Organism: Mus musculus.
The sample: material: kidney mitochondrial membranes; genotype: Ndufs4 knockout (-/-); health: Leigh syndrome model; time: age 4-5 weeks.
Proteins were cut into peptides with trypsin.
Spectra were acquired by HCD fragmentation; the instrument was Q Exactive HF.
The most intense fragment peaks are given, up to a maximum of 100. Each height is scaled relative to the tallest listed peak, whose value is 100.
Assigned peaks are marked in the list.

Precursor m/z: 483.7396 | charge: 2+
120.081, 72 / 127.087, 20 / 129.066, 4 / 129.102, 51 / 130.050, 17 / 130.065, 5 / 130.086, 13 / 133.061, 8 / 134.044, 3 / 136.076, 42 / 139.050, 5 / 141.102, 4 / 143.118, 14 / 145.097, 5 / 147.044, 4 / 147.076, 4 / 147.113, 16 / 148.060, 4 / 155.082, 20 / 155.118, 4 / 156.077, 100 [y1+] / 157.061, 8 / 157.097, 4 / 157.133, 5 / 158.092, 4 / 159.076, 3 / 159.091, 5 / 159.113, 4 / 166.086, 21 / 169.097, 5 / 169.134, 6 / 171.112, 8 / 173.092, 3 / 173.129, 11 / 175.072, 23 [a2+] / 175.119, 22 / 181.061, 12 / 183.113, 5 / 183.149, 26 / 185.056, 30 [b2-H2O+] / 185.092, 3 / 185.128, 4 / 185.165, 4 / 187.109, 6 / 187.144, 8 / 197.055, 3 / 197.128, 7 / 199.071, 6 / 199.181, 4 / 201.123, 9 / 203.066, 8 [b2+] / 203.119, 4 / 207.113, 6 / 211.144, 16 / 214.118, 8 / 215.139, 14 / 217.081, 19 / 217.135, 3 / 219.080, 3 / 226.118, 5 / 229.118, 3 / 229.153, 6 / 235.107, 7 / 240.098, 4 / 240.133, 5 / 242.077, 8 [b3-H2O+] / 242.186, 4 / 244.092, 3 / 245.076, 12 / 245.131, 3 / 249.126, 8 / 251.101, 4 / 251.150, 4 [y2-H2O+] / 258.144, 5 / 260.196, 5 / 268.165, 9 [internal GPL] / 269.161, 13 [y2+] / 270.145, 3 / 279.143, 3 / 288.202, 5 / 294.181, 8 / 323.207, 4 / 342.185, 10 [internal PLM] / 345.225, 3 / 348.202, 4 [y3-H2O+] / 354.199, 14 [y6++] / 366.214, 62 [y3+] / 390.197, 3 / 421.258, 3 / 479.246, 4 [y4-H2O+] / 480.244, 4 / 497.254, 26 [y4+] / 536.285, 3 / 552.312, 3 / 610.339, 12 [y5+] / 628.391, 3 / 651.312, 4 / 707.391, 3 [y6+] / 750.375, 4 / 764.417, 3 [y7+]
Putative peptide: DSGPLMPLH
Conf.: high
Precursor error: +0.6 ppm
Explained intensity: 32%
Bond coverage: 7 of 8
From protein: Transmembrane protein 14C (Tmem14c, Q9CQN6)
Position in protein: 4-12
Organism: Mus musculus
Specificity: one end was not made by the enzyme